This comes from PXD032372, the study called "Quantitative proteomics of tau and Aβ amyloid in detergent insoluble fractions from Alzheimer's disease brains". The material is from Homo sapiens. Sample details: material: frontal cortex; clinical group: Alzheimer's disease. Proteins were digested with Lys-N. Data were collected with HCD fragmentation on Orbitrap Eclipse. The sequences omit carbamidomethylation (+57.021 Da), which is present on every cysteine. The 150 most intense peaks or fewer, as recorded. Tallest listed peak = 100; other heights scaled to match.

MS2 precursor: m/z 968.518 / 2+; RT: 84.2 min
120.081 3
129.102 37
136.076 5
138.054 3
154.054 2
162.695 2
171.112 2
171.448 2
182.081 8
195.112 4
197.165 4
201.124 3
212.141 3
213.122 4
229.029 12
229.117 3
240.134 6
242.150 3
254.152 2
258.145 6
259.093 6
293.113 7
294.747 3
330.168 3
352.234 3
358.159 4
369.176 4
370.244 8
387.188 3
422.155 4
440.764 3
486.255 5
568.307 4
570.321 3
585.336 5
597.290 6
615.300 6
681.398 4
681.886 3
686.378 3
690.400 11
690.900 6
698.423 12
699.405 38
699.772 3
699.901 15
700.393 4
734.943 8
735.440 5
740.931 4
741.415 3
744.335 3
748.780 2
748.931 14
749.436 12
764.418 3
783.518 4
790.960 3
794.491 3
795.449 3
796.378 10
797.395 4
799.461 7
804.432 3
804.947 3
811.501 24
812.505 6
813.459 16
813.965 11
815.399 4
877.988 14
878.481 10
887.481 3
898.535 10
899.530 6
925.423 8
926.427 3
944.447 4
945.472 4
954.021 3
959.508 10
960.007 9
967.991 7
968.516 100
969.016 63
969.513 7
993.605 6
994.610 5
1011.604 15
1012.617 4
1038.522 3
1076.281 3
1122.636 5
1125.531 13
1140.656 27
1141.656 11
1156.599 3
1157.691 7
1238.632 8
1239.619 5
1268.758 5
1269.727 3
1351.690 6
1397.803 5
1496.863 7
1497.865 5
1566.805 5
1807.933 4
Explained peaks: 182.081 (y1 +Y); 796.378 (y6); 925.423 (y7 +E); 1125.531 (y9 +SL); 1238.632 (y10 +L); 1351.690 (y11 +L); 1566.805 (y13 +SQ); 1807.933 (y15 +LQ); 370.244 (b3 +KLQ); 585.336 (b5 +SQ); 698.423 (b6 +L); 811.501 (b7 +L); 898.535 (b8 +S); 1011.604 (b9 +L); 1140.656 (b10 +E); 1268.758 (b11 +K); 1397.803 (b12 +E); 699.405 (b12++); 1496.863 (b13 +V); 748.931 (b13++); 813.459 (b14++ +E); 877.988 (b15++ +E); 293.113 (y2-H2O); 422.155 (y3-H2O); 352.234 (b3-H2O); 568.307 (b5-NH3); 681.398 (b6-NH3); 794.491 (b7-NH3); 440.764 (b8-H2O++); 993.605 (b9-H2O); 1122.636 (b10-H2O); 690.400 (b12-H2O++); 804.947 (b14-NH3++); 959.508 (precursor-H2O++); 968.516 (precursor++); 201.124 (internal LS); 229.117 (internal EV); 240.134 (internal EK-H2O); 242.150 (internal LQ); 258.145 (internal EK); 259.093 (internal EE); 330.168 (internal SLE); 358.159 (internal EVE); 369.176 (internal EKE-H2O); 387.188 (internal EKE); 486.255 (internal EKEV); 136.076 (Y immonium); 690.900 (b12-H2O++ iso1); 699.901 (b12++ iso1); 749.436 (b13++ iso1); 812.505 (b7 iso1); 813.965 (b14++ iso1); 926.427 (y7 iso1); 960.007 (precursor-H2O++ iso1); 969.016 (precursor++ iso1); 969.513 (precursor++ iso2); 994.610 (b9-H2O iso1); 1141.656 (b10 iso1); 1497.865 (b13 iso1)
Proposed sequence: KLQSQLLSLEKEVEEY
Match confidence: 50%
Could also be: KLQSQLLSIEKEVEEY (50%)